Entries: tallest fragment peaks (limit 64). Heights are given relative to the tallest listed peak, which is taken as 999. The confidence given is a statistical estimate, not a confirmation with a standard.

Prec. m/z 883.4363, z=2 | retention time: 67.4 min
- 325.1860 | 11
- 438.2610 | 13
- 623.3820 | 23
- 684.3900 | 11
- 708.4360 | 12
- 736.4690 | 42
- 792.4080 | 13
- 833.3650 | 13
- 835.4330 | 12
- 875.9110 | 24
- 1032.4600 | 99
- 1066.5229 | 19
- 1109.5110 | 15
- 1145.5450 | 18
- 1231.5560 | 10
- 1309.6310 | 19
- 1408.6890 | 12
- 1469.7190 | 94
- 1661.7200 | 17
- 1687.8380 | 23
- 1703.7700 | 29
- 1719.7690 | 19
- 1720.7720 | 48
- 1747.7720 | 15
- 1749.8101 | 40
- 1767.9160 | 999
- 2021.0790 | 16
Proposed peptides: no reliable match

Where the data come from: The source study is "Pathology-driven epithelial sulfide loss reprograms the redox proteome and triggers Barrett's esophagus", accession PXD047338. The sample was prepared from Homo sapiens. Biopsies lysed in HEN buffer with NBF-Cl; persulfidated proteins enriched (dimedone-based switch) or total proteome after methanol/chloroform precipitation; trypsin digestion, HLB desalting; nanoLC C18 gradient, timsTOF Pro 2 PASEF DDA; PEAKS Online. Proteolysis was carried out with trypsin. Instrument of acquisition: timsTOF Pro 2.